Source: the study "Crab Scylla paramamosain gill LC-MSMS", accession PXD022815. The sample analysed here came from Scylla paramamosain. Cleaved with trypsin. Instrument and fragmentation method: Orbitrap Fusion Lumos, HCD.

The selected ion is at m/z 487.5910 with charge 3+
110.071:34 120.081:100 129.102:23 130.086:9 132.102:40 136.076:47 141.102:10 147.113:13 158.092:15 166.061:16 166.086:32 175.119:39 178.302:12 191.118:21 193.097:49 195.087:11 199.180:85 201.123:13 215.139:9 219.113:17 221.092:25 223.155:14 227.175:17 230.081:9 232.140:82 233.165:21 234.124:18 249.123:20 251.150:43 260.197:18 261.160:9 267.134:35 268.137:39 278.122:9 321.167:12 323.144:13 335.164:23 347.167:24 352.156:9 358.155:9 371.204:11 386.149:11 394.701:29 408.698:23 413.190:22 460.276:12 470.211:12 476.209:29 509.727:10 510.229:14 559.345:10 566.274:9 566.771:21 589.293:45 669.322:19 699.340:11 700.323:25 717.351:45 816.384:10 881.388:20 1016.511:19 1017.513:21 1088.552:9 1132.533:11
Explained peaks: y1+ (132.10); b2+ (251.15); b6+ (669.32); b6++ (335.16); b7+ (816.38); b7++ (408.70); b9+ (1016.51); b10++ (566.27); a2+ (223.16); immonium H (110.07); immonium F (120.08); b9+ isotope (1017.51)
Best match: LHGHSHFISDVVL 0.98
Modified residues: none | Formula: C67H101N19O18 | Calculated monoisotopic mass: 1459.7572 Da | Mass error: -4.1 ppm | Intensity explained: 24% | Backbone bonds with an ion: 6 of 12 | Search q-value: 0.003 | Measured neutral mass: 1459.751 Da